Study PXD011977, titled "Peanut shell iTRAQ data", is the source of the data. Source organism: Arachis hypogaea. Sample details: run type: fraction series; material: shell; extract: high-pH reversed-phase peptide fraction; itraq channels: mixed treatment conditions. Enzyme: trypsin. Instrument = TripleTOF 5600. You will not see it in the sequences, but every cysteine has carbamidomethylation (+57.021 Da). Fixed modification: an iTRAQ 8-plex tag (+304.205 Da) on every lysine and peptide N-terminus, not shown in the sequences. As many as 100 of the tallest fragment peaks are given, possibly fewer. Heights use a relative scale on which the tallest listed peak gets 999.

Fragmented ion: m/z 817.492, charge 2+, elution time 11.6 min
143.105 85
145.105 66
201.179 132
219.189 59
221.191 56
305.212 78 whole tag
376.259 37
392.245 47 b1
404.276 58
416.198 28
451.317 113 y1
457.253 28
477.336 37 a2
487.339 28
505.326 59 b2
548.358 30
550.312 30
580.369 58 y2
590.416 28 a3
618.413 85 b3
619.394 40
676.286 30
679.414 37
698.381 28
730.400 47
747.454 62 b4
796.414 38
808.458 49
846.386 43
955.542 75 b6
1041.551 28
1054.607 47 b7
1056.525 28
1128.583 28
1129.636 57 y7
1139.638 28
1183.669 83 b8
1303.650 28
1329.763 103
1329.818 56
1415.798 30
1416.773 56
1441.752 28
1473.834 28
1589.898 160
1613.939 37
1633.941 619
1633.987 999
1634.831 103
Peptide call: SLIEAHVEK, probability 99%
Theoretical neutral mass: 1632.9660 Da; Matched intensity: 20%; Bonds covered: 7 of 8; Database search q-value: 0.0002; Measured neutral mass: 1632.969 Da; Stretches of unproven order: A5-H6